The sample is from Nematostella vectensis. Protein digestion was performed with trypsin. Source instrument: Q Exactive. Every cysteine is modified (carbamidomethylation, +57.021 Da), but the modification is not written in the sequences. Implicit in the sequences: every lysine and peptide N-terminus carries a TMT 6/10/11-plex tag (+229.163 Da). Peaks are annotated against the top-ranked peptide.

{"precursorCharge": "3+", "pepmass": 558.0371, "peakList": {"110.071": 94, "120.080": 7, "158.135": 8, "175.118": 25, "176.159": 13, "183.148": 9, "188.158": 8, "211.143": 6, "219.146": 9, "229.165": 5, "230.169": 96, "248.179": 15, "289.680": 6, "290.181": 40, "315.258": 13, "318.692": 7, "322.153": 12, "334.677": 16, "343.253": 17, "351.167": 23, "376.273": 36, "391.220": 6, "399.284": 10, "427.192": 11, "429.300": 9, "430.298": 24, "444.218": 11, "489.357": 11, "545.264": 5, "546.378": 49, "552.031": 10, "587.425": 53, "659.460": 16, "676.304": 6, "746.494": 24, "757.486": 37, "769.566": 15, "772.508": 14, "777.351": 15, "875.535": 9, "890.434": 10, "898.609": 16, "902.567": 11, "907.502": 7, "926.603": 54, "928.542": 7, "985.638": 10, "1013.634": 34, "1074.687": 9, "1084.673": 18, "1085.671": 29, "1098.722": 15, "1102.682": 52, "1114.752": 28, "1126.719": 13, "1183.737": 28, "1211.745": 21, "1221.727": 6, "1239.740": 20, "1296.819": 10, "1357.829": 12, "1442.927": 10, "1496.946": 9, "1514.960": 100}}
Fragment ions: 376.273 is y_1; 489.357 is y_2; 546.378 is y_3; 659.460 is y_4; 746.494 is y_5; 875.535 is y_6; 1085.671 is y_8; 587.425 is b_1; 399.284 is b_3^2; 926.603 is b_4; 1013.634 is b_5; 1126.719 is b_6; 1183.737 is b_7; 1296.819 is b_8; 769.566 is a_3; 898.609 is a_4; 985.638 is a_5; 1098.722 is a_6; 552.031 is parent-H2O^3; 230.169 is intact tag
Putative IDs:
  KPLESLGLK [confident, 99%]
Mods: only the fixed ones
Molecular formula: C69[13C]12H141N14[15N]3O19
Theoretical neutral mass: 1671.0903 Da
Mass error: -0.5 ppm
Backbone bonds with an ion: 7 of 8
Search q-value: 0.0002
Observed mass: 1671.089 Da